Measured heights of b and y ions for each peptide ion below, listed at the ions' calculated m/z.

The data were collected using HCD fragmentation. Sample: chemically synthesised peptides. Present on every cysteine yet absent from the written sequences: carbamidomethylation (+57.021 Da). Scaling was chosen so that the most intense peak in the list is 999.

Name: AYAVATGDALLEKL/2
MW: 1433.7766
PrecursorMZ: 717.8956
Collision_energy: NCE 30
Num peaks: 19
132.102 10 y1
235.108 739 b2
260.197 170 y2
306.145 999 b3
389.239 90 y3
405.213 140 b4
476.250 50 b5
502.324 120 y4
577.298 20 b6
615.408 50 y5
686.445 70 y6
801.472 30 y7
820.384 20 b9
858.493 200 y8
933.468 10 b10
959.541 280 y9
1030.578 490 y10
1129.646 160 y11
1200.683 150 y12

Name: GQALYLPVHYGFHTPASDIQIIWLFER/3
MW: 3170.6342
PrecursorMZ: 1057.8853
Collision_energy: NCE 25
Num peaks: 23
186.087 130 b2
257.124 261 b3
370.208 130 b4
451.230 43 y3
533.272 130 b5
646.356 174 b6
742.378 43 b13++
750.393 43 y5
792.902 348 b14++
794.430 130 y13++
863.477 87 y6
977.976 87 b18++
1034.518 174 b19++
1104.620 174 y8
1155.089 87 b21++
1165.589 87 y19++
1211.631 43 b22++
1263.650 999 y21++
1320.192 348 y22++
1401.724 348 y23++
1458.266 130 y24++
1493.784 130 y25++
1587.853 348 y13

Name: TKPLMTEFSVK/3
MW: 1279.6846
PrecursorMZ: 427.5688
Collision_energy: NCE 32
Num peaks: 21
147.113 569 y1
230.150 220 b2
240.644 50 y4++
246.181 350 y2
286.167 10 b5++
327.203 10 b3
333.213 549 y3
336.691 20 b6++
355.690 30 y6++
440.287 220 b4
480.282 999 y4
518.263 40 b9++
526.278 70 y9++
571.327 100 b5
590.326 20 y10++
609.324 559 y5
672.375 30 b6
710.372 889 y6
801.417 20 b7
841.412 160 y7
954.496 60 y8

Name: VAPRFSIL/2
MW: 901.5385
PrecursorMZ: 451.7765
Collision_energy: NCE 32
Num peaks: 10
132.102 260 y1
171.113 210 b2
245.186 30 y2
366.724 20 y6++
571.335 20 b5
635.388 20 y5
658.367 230 b6
732.440 999 y6
771.451 130 b7
803.477 170 y7

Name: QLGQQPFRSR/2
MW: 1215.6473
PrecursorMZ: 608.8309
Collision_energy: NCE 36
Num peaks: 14
175.119 999 y1
242.150 444 b2
262.151 400 y2
299.171 666 b3
331.690 89 y5++
427.230 200 b4
488.260 422 y8++
521.775 67 b9++
544.802 511 y9++
662.373 621 y5
790.432 67 y6
918.490 67 y7
975.512 400 y8
1042.543 178 b9

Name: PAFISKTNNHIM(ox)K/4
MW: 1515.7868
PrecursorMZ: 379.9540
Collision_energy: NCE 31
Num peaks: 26
147.113 490 y1
169.097 949 b2
220.116 50 y5+++
272.649 120 y4++
294.148 430 y2
316.166 999 b3
329.671 30 y5++
363.522 50 y9+++
370.861 60 b10+++
386.692 60 y6++
407.232 240 y3
429.250 210 b4
437.216 370 y7++
450.240 80 y11+++
473.919 40 y12+++
501.263 200 y8++
516.282 70 b5
544.291 130 y4
544.779 549 y9++
555.788 90 b10++
601.322 260 y10++
658.334 110 y5
674.856 80 y11++
772.377 100 y6
873.425 190 y7
1088.552 40 y9

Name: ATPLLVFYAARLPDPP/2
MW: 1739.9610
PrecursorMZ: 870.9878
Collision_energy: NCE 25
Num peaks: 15
213.123 999 y2
425.203 350 y4
496.313 170 b5
538.287 200 y5
595.381 300 b6
694.388 170 y6
742.450 200 b7
765.425 320 y7
784.945 300 y14++
836.462 310 y8
999.526 300 y9
1146.594 490 y10
1245.663 220 y11
1316.772 529 b12
1528.852 250 b14